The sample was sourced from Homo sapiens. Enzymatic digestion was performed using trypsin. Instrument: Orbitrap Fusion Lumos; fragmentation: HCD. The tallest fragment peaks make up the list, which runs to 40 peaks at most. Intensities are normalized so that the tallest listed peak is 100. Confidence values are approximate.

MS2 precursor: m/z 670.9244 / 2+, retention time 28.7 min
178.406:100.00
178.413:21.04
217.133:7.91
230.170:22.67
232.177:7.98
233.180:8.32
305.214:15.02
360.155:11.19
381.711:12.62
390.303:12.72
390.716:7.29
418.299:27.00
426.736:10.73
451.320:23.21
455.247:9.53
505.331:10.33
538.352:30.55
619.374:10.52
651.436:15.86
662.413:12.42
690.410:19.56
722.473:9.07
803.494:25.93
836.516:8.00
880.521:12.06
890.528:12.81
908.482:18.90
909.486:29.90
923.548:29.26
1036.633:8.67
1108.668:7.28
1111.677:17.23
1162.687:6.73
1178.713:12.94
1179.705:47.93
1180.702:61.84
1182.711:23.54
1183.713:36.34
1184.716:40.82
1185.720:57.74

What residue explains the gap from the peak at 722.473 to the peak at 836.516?
A difference of 114.043 is observed; it matches asparagine (N), residue mass 114.043.

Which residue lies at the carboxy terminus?
K (lysine).

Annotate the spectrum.
y1 +K[TMTpro] at 451.320, y2 +S at 538.352, y3 +L at 651.436, y4 +A at 722.473, y5 +N at 836.516, y6 +S at 923.548, b1 +[TMTpro]-L at 418.299, b2 +S at 505.331, b3 +N at 619.374, b4 +A at 690.410, b5 +L at 803.494, b6 +S at 890.528, a1 at 390.303, prec-NH3++ at 662.413, tag ion at 305.214

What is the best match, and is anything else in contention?
[TMTpro]-LSNALSK[TMTpro]
Confidence: firm

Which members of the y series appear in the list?
y1, y2, y3, y4, y5 and y6.